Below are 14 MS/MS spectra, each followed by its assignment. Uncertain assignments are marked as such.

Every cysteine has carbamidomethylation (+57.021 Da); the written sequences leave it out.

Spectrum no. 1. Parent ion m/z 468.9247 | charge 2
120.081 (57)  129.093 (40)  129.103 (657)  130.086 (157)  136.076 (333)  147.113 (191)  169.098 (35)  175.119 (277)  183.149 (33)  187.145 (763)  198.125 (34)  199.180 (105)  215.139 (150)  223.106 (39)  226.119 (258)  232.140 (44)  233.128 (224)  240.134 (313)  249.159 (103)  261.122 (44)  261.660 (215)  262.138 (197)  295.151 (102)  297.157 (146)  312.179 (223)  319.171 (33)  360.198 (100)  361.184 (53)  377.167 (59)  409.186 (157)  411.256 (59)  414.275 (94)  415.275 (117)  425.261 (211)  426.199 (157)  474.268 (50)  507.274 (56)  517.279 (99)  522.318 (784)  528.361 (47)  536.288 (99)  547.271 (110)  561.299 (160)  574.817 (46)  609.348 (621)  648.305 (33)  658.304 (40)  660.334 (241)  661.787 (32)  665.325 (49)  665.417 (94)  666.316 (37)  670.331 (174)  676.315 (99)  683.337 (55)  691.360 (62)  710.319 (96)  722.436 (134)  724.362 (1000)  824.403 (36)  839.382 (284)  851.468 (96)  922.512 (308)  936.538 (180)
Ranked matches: no confident match
Observed mass: 935.835 Da

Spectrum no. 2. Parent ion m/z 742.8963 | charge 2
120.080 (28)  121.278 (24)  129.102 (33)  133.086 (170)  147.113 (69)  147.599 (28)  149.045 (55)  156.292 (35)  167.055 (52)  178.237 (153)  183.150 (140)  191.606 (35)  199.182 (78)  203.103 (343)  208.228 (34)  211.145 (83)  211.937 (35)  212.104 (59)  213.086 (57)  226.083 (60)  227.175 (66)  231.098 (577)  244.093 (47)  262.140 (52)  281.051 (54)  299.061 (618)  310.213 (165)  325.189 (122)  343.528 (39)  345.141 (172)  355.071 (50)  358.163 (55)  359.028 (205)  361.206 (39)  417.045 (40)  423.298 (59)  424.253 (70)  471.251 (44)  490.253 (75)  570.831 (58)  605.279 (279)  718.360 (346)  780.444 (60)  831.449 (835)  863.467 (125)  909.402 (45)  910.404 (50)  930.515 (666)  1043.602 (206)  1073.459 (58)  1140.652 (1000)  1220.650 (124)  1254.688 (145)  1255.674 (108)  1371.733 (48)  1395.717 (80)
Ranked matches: no reliable match
Observed mass: 1483.778 Da

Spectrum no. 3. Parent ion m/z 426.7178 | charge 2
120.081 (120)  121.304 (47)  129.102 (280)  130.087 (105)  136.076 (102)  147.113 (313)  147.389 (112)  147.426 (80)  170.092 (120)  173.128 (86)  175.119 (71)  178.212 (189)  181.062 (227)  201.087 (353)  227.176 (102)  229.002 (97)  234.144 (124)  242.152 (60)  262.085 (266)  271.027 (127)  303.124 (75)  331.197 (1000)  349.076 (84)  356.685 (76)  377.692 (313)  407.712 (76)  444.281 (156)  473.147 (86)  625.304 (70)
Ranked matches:
  NM[+15.9949]FLPSK | 0.90
PTMs: oxidation on M2 | Share of listed intensity explained: 48% | Cleavages seen: 5 of 6 | Observed mass: 851.421 Da
Peak labels:
120.081 (120)[imm. F]  121.304 (47)[?]  129.102 (280)[y_1-H2O+]  130.087 (105)[y_1-NH3+]  136.076 (102)[?]  147.113 (313)[y_1+]  147.389 (112)[?]  147.426 (80)[?]  170.092 (120)[?]  173.128 (86)[?]  175.119 (71)[?]  178.212 (189)[?]  181.062 (227)[?]  201.087 (353)[?]  227.176 (102)[?]  229.002 (97)[?]  234.144 (124)[y_2+]  242.152 (60)[?]  262.085 (266)[b_2+]  271.027 (127)[?]  303.124 (75)[?]  331.197 (1000)[y_3+]  349.076 (84)[?]  356.685 (76)[?]  377.692 (313)[?]  407.712 (76)[?]  444.281 (156)[y_4+]  473.147 (86)[?]  625.304 (70)[?]

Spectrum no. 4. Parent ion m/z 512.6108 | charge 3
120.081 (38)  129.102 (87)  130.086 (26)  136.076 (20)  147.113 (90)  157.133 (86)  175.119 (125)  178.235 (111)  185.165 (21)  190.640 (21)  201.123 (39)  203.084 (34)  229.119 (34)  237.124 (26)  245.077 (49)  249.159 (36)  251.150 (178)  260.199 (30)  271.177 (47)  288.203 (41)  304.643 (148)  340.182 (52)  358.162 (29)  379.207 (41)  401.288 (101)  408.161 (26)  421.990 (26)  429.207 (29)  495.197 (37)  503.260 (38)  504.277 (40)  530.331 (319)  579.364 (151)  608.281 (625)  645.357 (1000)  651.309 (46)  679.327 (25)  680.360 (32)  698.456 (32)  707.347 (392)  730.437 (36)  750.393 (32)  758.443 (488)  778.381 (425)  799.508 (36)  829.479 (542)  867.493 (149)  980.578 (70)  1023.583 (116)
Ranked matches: no confident match
Observed mass: 1534.811 Da

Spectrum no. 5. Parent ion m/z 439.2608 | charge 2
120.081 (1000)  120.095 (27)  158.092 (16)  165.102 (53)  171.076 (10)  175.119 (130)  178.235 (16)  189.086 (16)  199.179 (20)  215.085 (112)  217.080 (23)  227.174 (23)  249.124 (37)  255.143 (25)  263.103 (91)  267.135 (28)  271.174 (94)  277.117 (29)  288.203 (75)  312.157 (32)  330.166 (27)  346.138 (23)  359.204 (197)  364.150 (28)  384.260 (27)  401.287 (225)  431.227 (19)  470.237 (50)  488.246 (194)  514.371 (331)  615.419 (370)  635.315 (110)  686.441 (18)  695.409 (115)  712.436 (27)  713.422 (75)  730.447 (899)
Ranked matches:
  FTDIILR | 0.95
PTMs: none | Share of listed intensity explained: 68% | Cleavages seen: 6 of 6 | Observed mass: 876.507 Da
Peak labels:
120.081 (1000)[imm. F]  120.095 (27)[?]  158.092 (16)[y_1-NH3+]  165.102 (53)[?]  171.076 (10)[?]  175.119 (130)[y_1+]  178.235 (16)[?]  189.086 (16)[internal-TD-CO]  199.179 (20)[internal-II-CO]  215.085 (112)[?]  217.080 (23)[internal-TD]  227.174 (23)[internal-II]  249.124 (37)[b_2+]  255.143 (25)[?]  263.103 (91)[?]  267.135 (28)[?]  271.174 (94)[y_2-NH3+]  277.117 (29)[?]  288.203 (75)[y_2+]  312.157 (32)[internal-TDI-H2O]  330.166 (27)[internal-TDI]  346.138 (23)[b_3-H2O+]  359.204 (197)[?]  364.150 (28)[b_3+]  384.260 (27)[y_3-NH3+]  401.287 (225)[y_3+]  431.227 (19)[?]  470.237 (50)[?]  488.246 (194)[?]  514.371 (331)[y_4+]  615.419 (370)[?]  635.315 (110)[?]  686.441 (18)[?]  695.409 (115)[?]  712.436 (27)[y_6-H2O+]  713.422 (75)[y_6-NH3+]  730.447 (899)[y_6+]

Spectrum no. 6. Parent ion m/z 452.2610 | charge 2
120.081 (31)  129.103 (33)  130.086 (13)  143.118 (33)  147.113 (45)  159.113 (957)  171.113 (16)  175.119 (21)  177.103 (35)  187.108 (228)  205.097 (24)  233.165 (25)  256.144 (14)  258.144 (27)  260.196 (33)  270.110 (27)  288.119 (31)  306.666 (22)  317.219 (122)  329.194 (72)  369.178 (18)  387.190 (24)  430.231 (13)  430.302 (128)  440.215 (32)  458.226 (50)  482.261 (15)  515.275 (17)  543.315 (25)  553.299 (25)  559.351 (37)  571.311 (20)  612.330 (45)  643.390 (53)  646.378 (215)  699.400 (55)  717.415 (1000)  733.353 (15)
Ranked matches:
  SVASELGLK | 0.99
PTMs: none | Share of listed intensity explained: 84% | Cleavages seen: 7 of 8 | Protein: DNA polymerase (LOC113492873, A0A7E5VDK4) | Observed mass: 902.507 Da
Peak labels:
120.081 (31)[?]  129.103 (33)[y_1-H2O+]  130.086 (13)[y_1-NH3+]  143.118 (33)[internal-VA-CO]  147.113 (45)[y_1+]  159.113 (957)[a_2+]  171.113 (16)[internal-VA]  175.119 (21)[?]  177.103 (35)[?]  187.108 (228)[b_2+]  205.097 (24)[?]  233.165 (25)[?]  256.144 (14)[?]  258.144 (27)[b_3+]  260.196 (33)[y_2+]  270.110 (27)[internal-ASE-H2O]  288.119 (31)[internal-ASE]  306.666 (22)[?]  317.219 (122)[y_3+]  329.194 (72)[?]  369.178 (18)[?]  387.190 (24)[internal-VASE]  430.231 (13)[?]  430.302 (128)[y_4+]  440.215 (32)[?]  458.226 (50)[?]  482.261 (15)[?]  515.275 (17)[?]  543.315 (25)[?]  553.299 (25)[?]  559.351 (37)[y_5+]  571.311 (20)[?]  612.330 (45)[?]  643.390 (53)[?]  646.378 (215)[y_6+]  699.400 (55)[y_7-H2O+]  717.415 (1000)[y_7+]  733.353 (15)[?]

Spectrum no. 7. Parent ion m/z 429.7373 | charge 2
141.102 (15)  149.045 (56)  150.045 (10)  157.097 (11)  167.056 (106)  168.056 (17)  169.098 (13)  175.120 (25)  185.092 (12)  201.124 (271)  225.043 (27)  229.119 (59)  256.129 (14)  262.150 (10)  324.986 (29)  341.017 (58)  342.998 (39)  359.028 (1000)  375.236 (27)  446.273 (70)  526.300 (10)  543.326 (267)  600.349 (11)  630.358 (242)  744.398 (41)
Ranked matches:
  DISPALSR | 0.98
PTMs: none | Share of listed intensity explained: 43% | Cleavages seen: 6 of 7 | Observed mass: 857.460 Da
Peak labels:
141.102 (15)[internal-PA-CO]  149.045 (56)[?]  150.045 (10)[?]  157.097 (11)[internal-SP-CO]  167.056 (106)[?]  168.056 (17)[?]  169.098 (13)[internal-PA]  175.120 (25)[y_1+]  185.092 (12)[internal-SP]  201.124 (271)[a_2+]  225.043 (27)[?]  229.119 (59)[b_2+]  256.129 (14)[internal-SPA]  262.150 (10)[y_2+]  324.986 (29)[?]  341.017 (58)[?]  342.998 (39)[?]  359.028 (1000)[?]  375.236 (27)[y_3+]  446.273 (70)[y_4+]  526.300 (10)[y_5-NH3+]  543.326 (267)[y_5+]  600.349 (11)[?]  630.358 (242)[y_6+]  744.398 (41)[?]

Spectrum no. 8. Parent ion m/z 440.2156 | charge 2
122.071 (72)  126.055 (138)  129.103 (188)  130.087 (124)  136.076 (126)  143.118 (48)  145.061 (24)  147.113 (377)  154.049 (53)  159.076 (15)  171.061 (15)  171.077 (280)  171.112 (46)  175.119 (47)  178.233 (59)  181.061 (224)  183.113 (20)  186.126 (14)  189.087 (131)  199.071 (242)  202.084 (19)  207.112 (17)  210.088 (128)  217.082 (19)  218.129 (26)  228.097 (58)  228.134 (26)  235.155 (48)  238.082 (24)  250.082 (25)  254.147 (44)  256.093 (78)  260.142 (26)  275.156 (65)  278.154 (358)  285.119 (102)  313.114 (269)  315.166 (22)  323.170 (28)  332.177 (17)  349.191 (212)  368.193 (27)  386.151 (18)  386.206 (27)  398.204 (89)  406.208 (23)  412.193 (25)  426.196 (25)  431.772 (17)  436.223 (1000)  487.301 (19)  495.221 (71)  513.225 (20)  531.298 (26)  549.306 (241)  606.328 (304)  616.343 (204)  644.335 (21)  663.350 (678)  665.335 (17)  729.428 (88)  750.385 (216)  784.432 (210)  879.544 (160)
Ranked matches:
  ESGGLSAMK | 0.99
PTMs: none | Share of listed intensity explained: 65% | Cleavages seen: 8 of 8 | Observed mass: 878.417 Da
Peak labels:
122.071 (72)[?]  126.055 (138)[?]  129.103 (188)[y_1-H2O+]  130.087 (124)[y_1-NH3+]  136.076 (126)[?]  143.118 (48)[internal-GL-CO]  145.061 (24)[internal-SG]  147.113 (377)[y_1+]  154.049 (53)[?]  159.076 (15)[internal-SA]  171.061 (15)[?]  171.077 (280)[?]  171.112 (46)[internal-GL]  175.119 (47)[?]  178.233 (59)[?]  181.061 (224)[?]  183.113 (20)[?]  186.126 (14)[?]  189.087 (131)[a_2+]  199.071 (242)[b_2-H2O+]  202.084 (19)[internal-SGG]  207.112 (17)[?]  210.088 (128)[?]  217.082 (19)[b_2+]  218.129 (26)[?]  228.097 (58)[?]  228.134 (26)[internal-GGL]  235.155 (48)[?]  238.082 (24)[?]  250.082 (25)[?]  254.147 (44)[?]  256.093 (78)[b_3-H2O+]  260.142 (26)[y_2-H2O+]  275.156 (65)[y_5++]  278.154 (358)[y_2+]  285.119 (102)[?]  313.114 (269)[b_4-H2O+]  315.166 (22)[internal-SGGL]  323.170 (28)[y_7-H2O++]  332.177 (17)[y_7++]  349.191 (212)[y_3+]  368.193 (27)[?]  386.151 (18)[?]  386.206 (27)[?]  398.204 (89)[?]  406.208 (23)[?]  412.193 (25)[?]  426.196 (25)[b_5-H2O+]  431.772 (17)[?]  436.223 (1000)[y_4+]  487.301 (19)[?]  495.221 (71)[?]  513.225 (20)[?]  531.298 (26)[y_5-H2O+]  549.306 (241)[y_5+]  606.328 (304)[y_6+]  616.343 (204)[?]  644.335 (21)[?]  663.350 (678)[y_7+]  665.335 (17)[?]  729.428 (88)[?]  750.385 (216)[y_8+]  784.432 (210)[?]  879.544 (160)[?]

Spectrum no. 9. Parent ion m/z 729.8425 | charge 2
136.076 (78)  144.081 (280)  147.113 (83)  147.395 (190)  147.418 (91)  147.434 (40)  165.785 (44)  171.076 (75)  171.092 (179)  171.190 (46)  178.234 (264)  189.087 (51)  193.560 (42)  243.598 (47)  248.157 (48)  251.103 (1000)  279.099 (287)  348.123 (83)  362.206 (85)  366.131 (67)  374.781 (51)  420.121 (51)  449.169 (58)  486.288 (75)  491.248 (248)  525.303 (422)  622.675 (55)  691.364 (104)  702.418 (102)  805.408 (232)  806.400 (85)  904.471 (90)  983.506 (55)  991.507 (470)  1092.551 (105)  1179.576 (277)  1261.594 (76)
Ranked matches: no peptide assigned
Observed mass: 1457.670 Da

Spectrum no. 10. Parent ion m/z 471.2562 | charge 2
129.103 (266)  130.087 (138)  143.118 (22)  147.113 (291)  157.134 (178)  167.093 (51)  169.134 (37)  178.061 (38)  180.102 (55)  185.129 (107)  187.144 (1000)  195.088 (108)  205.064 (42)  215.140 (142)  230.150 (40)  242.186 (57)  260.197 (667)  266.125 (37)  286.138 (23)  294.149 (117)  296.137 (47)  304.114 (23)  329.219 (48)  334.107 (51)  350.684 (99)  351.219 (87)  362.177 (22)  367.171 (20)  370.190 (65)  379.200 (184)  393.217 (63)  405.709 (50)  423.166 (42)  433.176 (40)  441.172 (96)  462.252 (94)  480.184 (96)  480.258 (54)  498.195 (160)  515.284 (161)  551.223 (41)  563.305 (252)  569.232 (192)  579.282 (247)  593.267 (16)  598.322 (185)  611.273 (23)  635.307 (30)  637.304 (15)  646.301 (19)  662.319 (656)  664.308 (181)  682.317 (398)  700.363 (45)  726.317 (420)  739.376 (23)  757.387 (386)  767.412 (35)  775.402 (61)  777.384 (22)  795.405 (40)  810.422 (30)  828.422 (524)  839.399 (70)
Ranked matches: no confident match
Observed mass: 940.498 Da

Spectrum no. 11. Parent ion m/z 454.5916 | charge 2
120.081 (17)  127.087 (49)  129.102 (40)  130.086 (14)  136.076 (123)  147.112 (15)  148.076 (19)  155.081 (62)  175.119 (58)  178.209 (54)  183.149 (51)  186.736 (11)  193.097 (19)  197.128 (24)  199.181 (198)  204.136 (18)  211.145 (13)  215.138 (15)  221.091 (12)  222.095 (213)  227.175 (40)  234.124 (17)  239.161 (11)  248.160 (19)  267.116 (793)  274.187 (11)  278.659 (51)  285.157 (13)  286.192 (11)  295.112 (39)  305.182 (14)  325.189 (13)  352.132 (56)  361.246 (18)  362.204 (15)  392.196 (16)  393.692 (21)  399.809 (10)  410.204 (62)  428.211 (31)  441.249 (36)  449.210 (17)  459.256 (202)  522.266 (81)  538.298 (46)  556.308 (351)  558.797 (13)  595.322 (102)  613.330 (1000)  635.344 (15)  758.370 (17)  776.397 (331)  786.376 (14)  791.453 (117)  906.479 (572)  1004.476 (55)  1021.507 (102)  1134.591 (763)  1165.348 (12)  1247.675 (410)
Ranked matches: no reliable match
Observed mass: 907.169 Da

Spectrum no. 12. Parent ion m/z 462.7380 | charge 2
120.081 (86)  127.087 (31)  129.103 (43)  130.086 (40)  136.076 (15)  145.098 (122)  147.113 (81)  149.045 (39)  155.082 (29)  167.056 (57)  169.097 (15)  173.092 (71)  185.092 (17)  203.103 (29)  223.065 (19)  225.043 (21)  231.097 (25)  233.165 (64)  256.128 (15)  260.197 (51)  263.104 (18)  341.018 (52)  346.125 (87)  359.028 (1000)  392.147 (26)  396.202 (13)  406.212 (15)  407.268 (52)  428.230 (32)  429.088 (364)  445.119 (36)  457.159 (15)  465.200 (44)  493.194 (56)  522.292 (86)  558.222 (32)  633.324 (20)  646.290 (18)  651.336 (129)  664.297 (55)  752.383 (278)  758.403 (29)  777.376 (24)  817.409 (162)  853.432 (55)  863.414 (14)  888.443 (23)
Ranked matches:
  ATTEDFIK | 0.99
PTMs: none | Share of listed intensity explained: 37% | Cleavages seen: 7 of 7 | Protein: Engulfment and cell motility protein 1 (LOC113497273, A0A7E5VW33) | Observed mass: 923.461 Da
Peak labels:
120.081 (86)[imm. F]  127.087 (31)[?]  129.103 (43)[y_1-H2O+]  130.086 (40)[y_1-NH3+]  136.076 (15)[?]  145.098 (122)[a_2+]  147.113 (81)[y_1+]  149.045 (39)[?]  155.082 (29)[b_2-H2O+]  167.056 (57)[?]  169.097 (15)[?]  173.092 (71)[b_2+]  185.092 (17)[?]  203.103 (29)[?]  223.065 (19)[?]  225.043 (21)[?]  231.097 (25)[?]  233.165 (64)[?]  256.128 (15)[b_3-H2O+]  260.197 (51)[y_2+]  263.104 (18)[?]  341.018 (52)[?]  346.125 (87)[internal-TED]  359.028 (1000)[?]  392.147 (26)[internal-EDF]  396.202 (13)[?]  406.212 (15)[?]  407.268 (52)[y_3+]  428.230 (32)[?]  429.088 (364)[?]  445.119 (36)[?]  457.159 (15)[?]  465.200 (44)[?]  493.194 (56)[internal-TEDF]  522.292 (86)[y_4+]  558.222 (32)[?]  633.324 (20)[y_5-H2O+]  646.290 (18)[?]  651.336 (129)[y_5+]  664.297 (55)[?]  752.383 (278)[y_6+]  758.403 (29)[?]  777.376 (24)[?]  817.409 (162)[?]  853.432 (55)[y_7+]  863.414 (14)[?]  888.443 (23)[?]

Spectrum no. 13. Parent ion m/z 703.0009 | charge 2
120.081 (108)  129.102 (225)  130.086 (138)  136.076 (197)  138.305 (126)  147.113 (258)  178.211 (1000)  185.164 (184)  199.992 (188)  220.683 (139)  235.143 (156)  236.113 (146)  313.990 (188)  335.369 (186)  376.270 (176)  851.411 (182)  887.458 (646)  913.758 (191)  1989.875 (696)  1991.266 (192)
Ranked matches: unknown
Observed mass: 1403.987 Da

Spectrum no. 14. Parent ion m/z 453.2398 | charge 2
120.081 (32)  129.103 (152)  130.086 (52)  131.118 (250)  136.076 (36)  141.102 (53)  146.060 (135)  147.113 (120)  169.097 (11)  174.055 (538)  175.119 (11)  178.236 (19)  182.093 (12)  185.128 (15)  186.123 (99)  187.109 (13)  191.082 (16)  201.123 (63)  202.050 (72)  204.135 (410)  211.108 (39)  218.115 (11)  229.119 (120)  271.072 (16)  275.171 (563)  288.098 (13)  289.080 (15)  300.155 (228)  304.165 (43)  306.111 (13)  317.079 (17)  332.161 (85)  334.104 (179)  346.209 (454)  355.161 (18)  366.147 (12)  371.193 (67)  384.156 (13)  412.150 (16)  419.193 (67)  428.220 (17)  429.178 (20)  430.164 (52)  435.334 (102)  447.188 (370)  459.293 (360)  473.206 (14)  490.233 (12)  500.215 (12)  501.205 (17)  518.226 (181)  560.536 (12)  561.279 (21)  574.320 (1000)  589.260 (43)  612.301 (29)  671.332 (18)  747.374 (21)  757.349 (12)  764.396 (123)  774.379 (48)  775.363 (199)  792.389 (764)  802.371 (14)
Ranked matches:
  MISDALQK | 0.25
Observed mass: 904.465 Da
Peak labels:
120.081 (32)[?]  129.103 (152)[y_1-H2O+]  130.086 (52)[y_1-NH3+]  131.118 (250)[?]  136.076 (36)[?]  141.102 (53)[?]  146.060 (135)[?]  147.113 (120)[y_1+]  169.097 (11)[?]  174.055 (538)[?]  175.119 (11)[?]  178.236 (19)[?]  182.093 (12)[?]  185.128 (15)[?]  186.123 (99)[?]  187.109 (13)[?]  191.082 (16)[?]  201.123 (63)[?]  202.050 (72)[?]  204.135 (410)[?]  211.108 (39)[?]  218.115 (11)[?]  229.119 (120)[?]  271.072 (16)[?]  275.171 (563)[y_2+]  288.098 (13)[?]  289.080 (15)[?]  300.155 (228)[internal-DAL]  304.165 (43)[a_3+]  306.111 (13)[?]  317.079 (17)[?]  332.161 (85)[b_3+]  334.104 (179)[?]  346.209 (454)[?]  355.161 (18)[?]  366.147 (12)[?]  371.193 (67)[?]  384.156 (13)[?]  412.150 (16)[?]  419.193 (67)[a_4+]  428.220 (17)[?]  429.178 (20)[b_4-H2O+]  430.164 (52)[?]  435.334 (102)[?]  447.188 (370)[b_4+]  459.293 (360)[y_4+]  473.206 (14)[?]  490.233 (12)[a_5+]  500.215 (12)[b_5-H2O+]  501.205 (17)[?]  518.226 (181)[b_5+]  560.536 (12)[?]  561.279 (21)[?]  574.320 (1000)[y_5+]  589.260 (43)[?]  612.301 (29)[?]  671.332 (18)[?]  747.374 (21)[?]  757.349 (12)[?]  764.396 (123)[?]  774.379 (48)[?]  775.363 (199)[?]  792.389 (764)[?]  802.371 (14)[?]

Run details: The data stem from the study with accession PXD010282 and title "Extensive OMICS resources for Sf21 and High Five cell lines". The study's record names Spodoptera frugiperda and Trichoplusia ni. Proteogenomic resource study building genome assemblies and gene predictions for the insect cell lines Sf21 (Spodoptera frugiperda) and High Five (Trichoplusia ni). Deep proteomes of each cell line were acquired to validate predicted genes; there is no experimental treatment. Cleavage enzyme: trypsin. Peaks come from MaxQuant's processed lists, in which most multiply charged fragments are given as 1+.